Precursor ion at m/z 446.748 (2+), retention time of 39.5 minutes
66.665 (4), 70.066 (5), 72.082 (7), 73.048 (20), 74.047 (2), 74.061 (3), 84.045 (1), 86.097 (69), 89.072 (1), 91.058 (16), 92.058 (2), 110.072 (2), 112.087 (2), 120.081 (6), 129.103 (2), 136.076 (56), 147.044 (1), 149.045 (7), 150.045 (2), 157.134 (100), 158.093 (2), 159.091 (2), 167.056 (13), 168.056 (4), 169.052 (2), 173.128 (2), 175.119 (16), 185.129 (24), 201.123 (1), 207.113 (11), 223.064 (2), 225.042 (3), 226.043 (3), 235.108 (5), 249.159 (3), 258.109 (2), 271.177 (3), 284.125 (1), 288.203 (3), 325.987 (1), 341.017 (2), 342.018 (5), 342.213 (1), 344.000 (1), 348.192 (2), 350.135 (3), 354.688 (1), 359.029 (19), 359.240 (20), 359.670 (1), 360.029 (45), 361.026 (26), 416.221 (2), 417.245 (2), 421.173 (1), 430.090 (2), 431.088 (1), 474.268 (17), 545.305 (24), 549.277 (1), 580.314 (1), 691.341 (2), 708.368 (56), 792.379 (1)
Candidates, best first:
1. AIYADALR, 99%
Share of listed intensity explained: 65% | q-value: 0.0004 | Protein: Putative peptidyl-prolyl cis-trans isomerase (Pden_2133, A1B3Y1) | Protein positions: 128-135 | Taxon: Paracoccus denitrificans | Precursor neutral mass: 891.481 Da | Order not shown by the fragments: A1-I2
Interpreted peaks:
- L/I immonium, 86.097
- R-NH3 immonium, 112.087
- Y immonium, 136.076
- a2, 157.134
- y1-NH3, 158.093
- y1, 175.119
- b2, 185.129
- internal YA-CO, 207.113
- internal YA, 235.108
- internal ADA, 258.109
- y2-NH3, 271.177
- y2, 288.203
- y3-NH3, 342.213
- b3, 348.192
- internal YAD, 350.135
- y6 2+, 354.688
- y3, 359.240
- internal YADA, 421.173
- y4, 474.268
- y5, 545.305
- y6-NH3, 691.341
- y6, 708.368

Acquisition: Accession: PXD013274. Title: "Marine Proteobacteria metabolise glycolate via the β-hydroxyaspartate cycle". Material from Paracoccus denitrificans PD1222 was analysed. Conditions of this sample: strain: PD1222; material: cells; time: mid-exponential phase; extract: SDS lysate, tryptic peptides (SP3). Protease used: trypsin. Instrument | Q Exactive.